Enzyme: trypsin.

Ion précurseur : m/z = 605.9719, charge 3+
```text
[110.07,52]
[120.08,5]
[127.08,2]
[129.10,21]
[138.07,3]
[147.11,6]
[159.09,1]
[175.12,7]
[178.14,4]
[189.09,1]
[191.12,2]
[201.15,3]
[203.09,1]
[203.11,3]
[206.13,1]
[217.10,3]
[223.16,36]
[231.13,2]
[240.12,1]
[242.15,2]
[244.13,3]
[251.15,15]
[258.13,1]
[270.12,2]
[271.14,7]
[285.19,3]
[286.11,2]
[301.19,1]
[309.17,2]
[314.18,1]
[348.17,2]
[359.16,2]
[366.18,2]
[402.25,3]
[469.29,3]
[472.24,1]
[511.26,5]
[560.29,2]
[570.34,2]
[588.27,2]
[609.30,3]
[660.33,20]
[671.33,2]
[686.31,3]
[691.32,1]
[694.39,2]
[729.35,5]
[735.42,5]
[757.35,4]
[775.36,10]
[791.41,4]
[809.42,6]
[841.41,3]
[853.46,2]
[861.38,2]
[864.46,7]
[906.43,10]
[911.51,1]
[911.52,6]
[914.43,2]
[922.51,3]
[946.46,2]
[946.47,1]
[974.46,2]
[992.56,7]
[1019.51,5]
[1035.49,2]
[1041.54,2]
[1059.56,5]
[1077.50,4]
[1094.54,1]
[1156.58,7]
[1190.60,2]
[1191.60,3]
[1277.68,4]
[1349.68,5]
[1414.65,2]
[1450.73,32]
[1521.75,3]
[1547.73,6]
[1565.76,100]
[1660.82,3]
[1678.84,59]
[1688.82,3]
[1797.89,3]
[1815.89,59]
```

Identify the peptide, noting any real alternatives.
HIDTAAIYRN[+0.9840]EEAVGR
Estimated confidence: 99%

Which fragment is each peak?
175.12: y1 | 402.25: y4 | 660.33: y6 | 775.36: y7 | 1094.54: y9 | 1349.68: y12 | 1450.73: y13 | 1565.76: y14 | 1678.84: y15 | 251.15: b2 | 366.18: b3 | 609.30: b6 | 1041.54: b9 | 1156.58: b10 | 1414.65: b12 | 757.35: y7-H2O | 914.43: y8-NH3 | 1077.50: y9-NH3 | 1547.73: y14-H2O | 1660.82: y15-H2O | 348.17: b3-H2O | 223.16: a2 | 244.13: internal-TAA | 359.16: internal-DTAA | 110.07: immonium H